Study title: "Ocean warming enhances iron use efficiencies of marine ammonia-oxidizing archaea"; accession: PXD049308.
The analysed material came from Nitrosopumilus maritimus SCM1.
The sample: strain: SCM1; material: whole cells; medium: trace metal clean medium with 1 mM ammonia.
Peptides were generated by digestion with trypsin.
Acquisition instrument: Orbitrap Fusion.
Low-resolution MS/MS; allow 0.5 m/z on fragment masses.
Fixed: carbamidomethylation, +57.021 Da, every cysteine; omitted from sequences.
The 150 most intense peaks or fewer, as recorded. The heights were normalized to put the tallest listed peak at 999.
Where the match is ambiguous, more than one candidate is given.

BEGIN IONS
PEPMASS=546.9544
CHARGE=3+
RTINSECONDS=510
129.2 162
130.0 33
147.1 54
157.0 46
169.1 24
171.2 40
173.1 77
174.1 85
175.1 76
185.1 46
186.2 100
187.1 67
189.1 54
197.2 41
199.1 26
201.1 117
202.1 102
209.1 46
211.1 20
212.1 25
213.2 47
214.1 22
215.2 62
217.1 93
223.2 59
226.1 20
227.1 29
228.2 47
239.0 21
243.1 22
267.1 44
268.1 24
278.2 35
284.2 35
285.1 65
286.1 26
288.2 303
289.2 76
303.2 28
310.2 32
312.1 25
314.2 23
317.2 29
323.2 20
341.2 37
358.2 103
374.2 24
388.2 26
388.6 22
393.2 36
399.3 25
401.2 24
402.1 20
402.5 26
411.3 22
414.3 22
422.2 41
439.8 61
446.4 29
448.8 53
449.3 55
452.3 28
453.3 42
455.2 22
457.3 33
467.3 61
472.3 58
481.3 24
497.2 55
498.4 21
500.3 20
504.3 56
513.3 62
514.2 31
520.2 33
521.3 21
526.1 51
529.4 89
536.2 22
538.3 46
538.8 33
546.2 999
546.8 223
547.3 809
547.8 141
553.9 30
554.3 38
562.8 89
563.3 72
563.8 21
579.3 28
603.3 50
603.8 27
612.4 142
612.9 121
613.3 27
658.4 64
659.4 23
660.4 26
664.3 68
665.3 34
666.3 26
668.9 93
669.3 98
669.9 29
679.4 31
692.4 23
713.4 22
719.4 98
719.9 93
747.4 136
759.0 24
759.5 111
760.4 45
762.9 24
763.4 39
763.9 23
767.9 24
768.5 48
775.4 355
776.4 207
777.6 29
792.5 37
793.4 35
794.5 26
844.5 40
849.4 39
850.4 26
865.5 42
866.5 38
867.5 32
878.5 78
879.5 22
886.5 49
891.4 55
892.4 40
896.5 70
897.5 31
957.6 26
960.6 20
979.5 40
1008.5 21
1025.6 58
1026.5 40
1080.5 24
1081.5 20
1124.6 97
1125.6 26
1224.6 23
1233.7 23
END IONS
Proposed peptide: NSTIVVEHTSVNPNK
Assignment confidence: 99%
Runners-up: n/a
Modified residues: none
Theoretical neutral mass: 1637.8373 Da
Error: +2.5 ppm
Intensity explained: 19%
Bonds covered: 12 of 14
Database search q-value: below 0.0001
Protein match: Arginine--tRNA ligase (argS, A9A493)
Residues: 116-130
Organism: Nitrosopumilus maritimus
Residues whose order the peaks leave open: S10-V11, P13-N14
Explained peaks: y1-H2O = 129.2, y11 2+ = 612.4, y7 = 759.5, y3 = 358.2, y13 2+ = 719.4, y10 = 1124.6, y12 2+ = 668.9, y10 2+ = 562.8, a2 = 174.1, y8 = 896.5, b3-H2O = 285.1, y6 = 658.4, y9 2+ = 513.3, y4 = 472.3, y9 = 1025.6, y1 = 147.1, y8 2+ = 448.8, b2-NH3 = 185.1, y7 isotope = 760.4, y9 isotope = 1026.5, y3-NH3 = 341.2, y8 isotope = 897.5, b3 = 303.2, y10 isotope = 1125.6, b4-NH3 = 399.3, y14 2+ = 762.9, y6 isotope = 659.4, y2-H2O = 243.1